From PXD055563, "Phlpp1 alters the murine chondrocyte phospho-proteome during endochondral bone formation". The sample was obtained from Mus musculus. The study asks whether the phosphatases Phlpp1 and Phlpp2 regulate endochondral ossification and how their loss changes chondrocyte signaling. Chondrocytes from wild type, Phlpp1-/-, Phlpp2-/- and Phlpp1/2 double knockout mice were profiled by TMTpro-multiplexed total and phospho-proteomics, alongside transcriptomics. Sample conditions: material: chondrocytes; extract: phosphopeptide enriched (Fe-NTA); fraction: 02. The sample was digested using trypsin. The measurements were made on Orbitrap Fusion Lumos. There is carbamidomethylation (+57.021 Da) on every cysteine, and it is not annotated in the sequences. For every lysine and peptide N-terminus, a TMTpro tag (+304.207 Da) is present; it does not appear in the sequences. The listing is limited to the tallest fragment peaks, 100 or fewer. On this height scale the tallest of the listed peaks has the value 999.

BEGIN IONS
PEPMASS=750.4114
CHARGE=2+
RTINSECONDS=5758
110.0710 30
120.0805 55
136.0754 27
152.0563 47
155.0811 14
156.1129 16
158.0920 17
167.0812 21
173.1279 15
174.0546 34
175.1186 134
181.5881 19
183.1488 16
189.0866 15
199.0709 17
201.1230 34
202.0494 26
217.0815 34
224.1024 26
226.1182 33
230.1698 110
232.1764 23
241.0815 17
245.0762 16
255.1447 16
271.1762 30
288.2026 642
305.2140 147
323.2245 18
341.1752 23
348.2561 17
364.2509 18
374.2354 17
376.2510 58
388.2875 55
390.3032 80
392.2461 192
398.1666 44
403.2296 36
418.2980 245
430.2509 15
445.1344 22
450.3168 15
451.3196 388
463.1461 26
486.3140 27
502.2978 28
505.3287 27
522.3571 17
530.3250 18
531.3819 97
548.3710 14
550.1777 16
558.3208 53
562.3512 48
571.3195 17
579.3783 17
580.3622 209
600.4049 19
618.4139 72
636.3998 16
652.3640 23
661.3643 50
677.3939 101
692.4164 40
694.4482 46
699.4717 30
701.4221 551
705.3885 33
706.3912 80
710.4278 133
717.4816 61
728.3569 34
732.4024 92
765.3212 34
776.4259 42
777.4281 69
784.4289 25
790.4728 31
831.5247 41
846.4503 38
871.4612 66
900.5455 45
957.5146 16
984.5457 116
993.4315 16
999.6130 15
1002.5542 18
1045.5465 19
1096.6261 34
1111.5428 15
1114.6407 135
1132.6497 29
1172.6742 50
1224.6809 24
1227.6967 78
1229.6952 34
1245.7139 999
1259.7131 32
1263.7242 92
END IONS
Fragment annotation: 175.12: y1+ +R, 288.20: y2+ +L, 403.23: y3+ +D, 502.30: y4+ +V, 418.30: b1+ +I, 531.38: b2+ +I, 618.41: b3+ +S, 717.48: b4+ +V, 831.52: b5+ +N, 158.09: y1-NH3+, 271.18: y2-NH3+, 571.32: y5-H3PO4+, 765.32: y6-H2O+, 784.43: y7-H3PO4+, 871.46: y8-H3PO4+, 984.55: y9-H3PO4+, 600.40: b3-H2O+, 699.47: b4-H2O+, 900.55: b6-H3PO4+, 999.61: b7-H3PO4+, 1114.64: b8-H3PO4+, 390.30: a1+, 701.42: precursor-H3PO4++, 305.21: intact tag
Proposed sequence: IISVNS[+79.9663]VDLR
Conf.: confident, 99%
Calculated monoisotopic mass: 1498.8081 Da
Precursor mass error: +0.1 ppm
Backbone bonds with an ion: 9 of 9
Protein match: Disks large homolog 1 (Dlg1, Q811D0)
Location: 512-521
Species: Mus musculus
Residues the ladder does not order: none